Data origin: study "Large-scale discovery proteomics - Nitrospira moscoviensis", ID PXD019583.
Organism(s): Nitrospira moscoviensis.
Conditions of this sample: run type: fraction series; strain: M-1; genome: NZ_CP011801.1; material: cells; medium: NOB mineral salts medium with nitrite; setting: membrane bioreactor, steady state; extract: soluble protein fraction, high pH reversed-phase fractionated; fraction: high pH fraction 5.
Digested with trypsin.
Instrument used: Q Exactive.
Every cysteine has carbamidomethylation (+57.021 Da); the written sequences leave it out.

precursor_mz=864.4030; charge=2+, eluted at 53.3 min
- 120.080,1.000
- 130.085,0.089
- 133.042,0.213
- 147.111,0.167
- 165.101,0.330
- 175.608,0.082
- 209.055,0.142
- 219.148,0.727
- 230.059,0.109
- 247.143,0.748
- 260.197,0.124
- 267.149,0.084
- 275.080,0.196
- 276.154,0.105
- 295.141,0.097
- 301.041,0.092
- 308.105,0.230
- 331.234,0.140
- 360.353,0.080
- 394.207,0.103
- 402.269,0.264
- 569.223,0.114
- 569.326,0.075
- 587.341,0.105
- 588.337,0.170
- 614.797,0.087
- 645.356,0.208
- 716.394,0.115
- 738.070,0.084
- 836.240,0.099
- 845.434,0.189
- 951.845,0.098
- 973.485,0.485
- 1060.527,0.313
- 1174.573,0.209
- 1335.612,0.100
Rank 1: VFFCNSGAEANEAAIK
Match probability: 99%
Alternative assignments: none
Elemental formula: C75H114N20O25S; Matched intensity: 75%; Backbone bonds with an ion: 12 of 15; Source protein: Acetylornithine aminotransferase (argD, A0A0K2G7C3); Location: 99-114; Protein's organism: Nitrospira moscoviensis; Precursor neutral mass: 1726.791 Da; Order taken from the database: V1-F2, G7-A8, N11-E12
Identified fragments:
- 120.080,1.000 imm. F
- 130.085,0.089 y1-NH3
- 133.042,0.213 imm. C(cam)
- 147.111,0.167 y1
- 165.101,0.330 unassigned
- 175.608,0.082 unassigned
- 209.055,0.142 unassigned
- 219.148,0.727 a2
- 230.059,0.109 unassigned
- 247.143,0.748 b2
- 260.197,0.124 y2
- 267.149,0.084 int. FF-CO
- 275.080,0.196 int. CN
- 276.154,0.105 unassigned
- 295.141,0.097 int. FF
- 301.041,0.092 unassigned
- 308.105,0.230 int. FC
- 331.234,0.140 y3
- 360.353,0.080 unassigned
- 394.207,0.103 b3
- 402.269,0.264 y4
- 569.223,0.114 unassigned
- 569.326,0.075 unassigned
- 587.341,0.105 unassigned
- 588.337,0.170 unassigned
- 614.797,0.087 unassigned
- 645.356,0.208 y6
- 716.394,0.115 y7
- 738.070,0.084 unassigned
- 836.240,0.099 unassigned
- 845.434,0.189 y8
- 951.845,0.098 unassigned
- 973.485,0.485 y10
- 1060.527,0.313 y11
- 1174.573,0.209 y12
- 1335.612,0.100 unassigned